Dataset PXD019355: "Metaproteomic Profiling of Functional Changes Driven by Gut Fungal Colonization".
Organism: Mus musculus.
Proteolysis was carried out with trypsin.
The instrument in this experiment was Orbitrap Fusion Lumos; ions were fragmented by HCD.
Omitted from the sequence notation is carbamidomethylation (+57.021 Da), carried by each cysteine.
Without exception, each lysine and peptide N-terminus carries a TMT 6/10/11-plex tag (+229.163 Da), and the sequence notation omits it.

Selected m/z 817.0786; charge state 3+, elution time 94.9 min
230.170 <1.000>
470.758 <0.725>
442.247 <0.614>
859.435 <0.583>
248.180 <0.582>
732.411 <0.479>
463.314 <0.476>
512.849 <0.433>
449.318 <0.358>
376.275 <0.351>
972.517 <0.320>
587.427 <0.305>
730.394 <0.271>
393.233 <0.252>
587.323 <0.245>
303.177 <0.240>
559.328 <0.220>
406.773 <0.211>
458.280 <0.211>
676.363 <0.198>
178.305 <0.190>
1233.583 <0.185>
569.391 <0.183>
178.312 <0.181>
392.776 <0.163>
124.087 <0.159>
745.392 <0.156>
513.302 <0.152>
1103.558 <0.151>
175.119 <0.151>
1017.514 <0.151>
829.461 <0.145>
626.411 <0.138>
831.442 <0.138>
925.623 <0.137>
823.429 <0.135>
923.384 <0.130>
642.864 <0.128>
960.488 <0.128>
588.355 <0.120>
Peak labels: 175.119: y_1; 676.363: y_6; 823.429: y_7; 960.488: y_8; 1017.514: y_9; 1233.583: y_11; 458.280: b_2; 587.323: b_3; 745.392: b_5; 859.435: b_6; 972.517: b_7; 1103.558: b_8; 559.328: a_3; 831.442: a_6; 230.170: whole tag
Peptide: LDETGNLMISEGHFASETIR (confidence 99%)
PTMs: only the fixed ones
Calculated monoisotopic mass: 2448.2158 Da
Error: -0.7 ppm
Intensity explained: 36%
From protein: Spectrin alpha chain, non-erythrocytic 1 (Sptan1, P16546)
Organism: Mus musculus
Neutral mass: 2448.214 Da